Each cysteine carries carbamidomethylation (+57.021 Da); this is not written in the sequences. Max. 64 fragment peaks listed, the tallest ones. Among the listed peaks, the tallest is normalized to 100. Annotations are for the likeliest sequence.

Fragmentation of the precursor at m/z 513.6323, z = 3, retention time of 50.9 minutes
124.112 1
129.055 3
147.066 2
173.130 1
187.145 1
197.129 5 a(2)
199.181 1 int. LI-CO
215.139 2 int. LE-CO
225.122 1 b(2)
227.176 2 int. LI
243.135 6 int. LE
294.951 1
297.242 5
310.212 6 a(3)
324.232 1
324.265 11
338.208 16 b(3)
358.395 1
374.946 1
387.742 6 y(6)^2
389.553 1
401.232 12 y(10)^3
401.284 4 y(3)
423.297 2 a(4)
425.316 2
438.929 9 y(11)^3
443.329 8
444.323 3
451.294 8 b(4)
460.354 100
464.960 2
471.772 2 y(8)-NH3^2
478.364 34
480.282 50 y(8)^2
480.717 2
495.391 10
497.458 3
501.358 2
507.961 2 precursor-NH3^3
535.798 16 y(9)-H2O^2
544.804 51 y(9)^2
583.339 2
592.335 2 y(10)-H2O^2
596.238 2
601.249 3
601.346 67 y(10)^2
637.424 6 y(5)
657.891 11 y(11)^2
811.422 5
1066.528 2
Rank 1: [Gln->pyro-Glu]-QLILEGQHHVILR
ID confidence: very strong
Modifications: cyclisation to pyroglutamate on the N-terminus
Elemental formula: C70H115N21O18
Mass error: +1.4 ppm
Share of listed intensity explained: 58%
Protein match: Trafficking protein particle complex subunit 8 (TRAPPC8, Q9Y2L5)

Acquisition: In terms of species, the sample is from Homo sapiens. Protease used: trypsin. The experiment used HCD for fragmentation.